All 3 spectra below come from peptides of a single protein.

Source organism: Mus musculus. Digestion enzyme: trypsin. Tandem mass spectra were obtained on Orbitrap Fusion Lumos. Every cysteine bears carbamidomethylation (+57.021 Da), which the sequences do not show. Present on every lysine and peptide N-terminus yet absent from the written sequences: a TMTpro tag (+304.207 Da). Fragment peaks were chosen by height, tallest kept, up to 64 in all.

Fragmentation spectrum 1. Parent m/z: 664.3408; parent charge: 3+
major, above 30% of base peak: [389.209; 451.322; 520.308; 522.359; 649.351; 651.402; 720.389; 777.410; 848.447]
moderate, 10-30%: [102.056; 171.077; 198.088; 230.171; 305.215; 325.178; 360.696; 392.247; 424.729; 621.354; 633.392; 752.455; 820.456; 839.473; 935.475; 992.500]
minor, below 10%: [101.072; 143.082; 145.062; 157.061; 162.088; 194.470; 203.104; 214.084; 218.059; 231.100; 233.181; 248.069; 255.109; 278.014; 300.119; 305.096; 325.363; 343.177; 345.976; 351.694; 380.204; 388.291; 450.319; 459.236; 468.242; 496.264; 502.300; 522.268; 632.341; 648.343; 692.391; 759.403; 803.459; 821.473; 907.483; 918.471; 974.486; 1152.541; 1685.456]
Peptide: SQEAGASGCSTEAK
Assignment confidence: 0.99
Next best: none
Ion assignments:
101.072  immonium Q
102.056  immonium E
145.062  internal-SG
203.104  internal-TE-CO
218.059  internal-GC
231.100  internal-TE
248.069  internal-CS
305.215  tag ion
392.247  b1
451.322  y1
502.300  b2-H2O
520.308  b2
522.359  y2
621.354  a3
633.392  y3-H2O
649.351  b3
651.402  y3
692.391  a4
720.389  b4
752.455  y4
759.403  b5-H2O
777.410  b5
820.456  a6
821.473  y5-H2O
848.447  b6
907.483  a7
935.475  b7
974.486  b8-H2O
992.500  b8
1152.541  b9

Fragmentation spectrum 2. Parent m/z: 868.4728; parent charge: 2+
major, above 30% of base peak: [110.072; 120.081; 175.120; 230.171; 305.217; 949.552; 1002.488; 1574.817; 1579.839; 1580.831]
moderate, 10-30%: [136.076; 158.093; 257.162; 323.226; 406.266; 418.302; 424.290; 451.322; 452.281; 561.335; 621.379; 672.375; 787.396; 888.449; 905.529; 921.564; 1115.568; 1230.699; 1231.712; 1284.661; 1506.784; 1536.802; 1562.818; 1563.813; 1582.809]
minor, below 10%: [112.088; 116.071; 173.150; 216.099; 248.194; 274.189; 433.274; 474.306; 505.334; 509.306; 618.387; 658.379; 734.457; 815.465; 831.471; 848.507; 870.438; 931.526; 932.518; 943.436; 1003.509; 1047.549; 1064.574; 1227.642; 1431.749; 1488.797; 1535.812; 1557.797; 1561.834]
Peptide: FGYDTNLFTVVR
Assignment confidence: 0.99
Next best: none
Ion assignments:
112.088  immonium R-NH3
120.081  immonium F
136.076  immonium Y
158.093  y1-NH3
175.120  y1
216.099  internal-TN
257.162  y2-NH3
274.189  y2
305.217  tag ion
424.290  a1
452.281  b1
474.306  y4
509.306  b2
621.379  y5
672.375  b3
734.457  y6
787.396  b4
831.471  y7-NH3
848.507  y7
870.438  b5-H2O
888.449  b5
931.526  y8-H2O
932.518  y8-NH3
949.552  y8
1002.488  b6
1047.549  y9-NH3
1064.574  y9
1115.568  b7
1227.642  y10
1284.661  y11
1561.834  b11

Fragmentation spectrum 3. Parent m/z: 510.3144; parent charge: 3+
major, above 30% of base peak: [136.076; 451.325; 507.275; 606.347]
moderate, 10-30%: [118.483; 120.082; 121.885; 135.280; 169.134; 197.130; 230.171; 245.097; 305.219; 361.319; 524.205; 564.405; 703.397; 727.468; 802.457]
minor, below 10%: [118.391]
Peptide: SDVPVYLK
Assignment confidence: 0.99
Next best: none
Ion assignments:
136.076  immonium Y
169.134  internal-VP-CO
197.130  internal-VP
451.325  y1
507.275  b2
564.405  y2
606.347  b3
703.397  b4
727.468  y3
802.457  b5

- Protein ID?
  Centrosomal protein of 170 kDa (Cep170, Q6A065).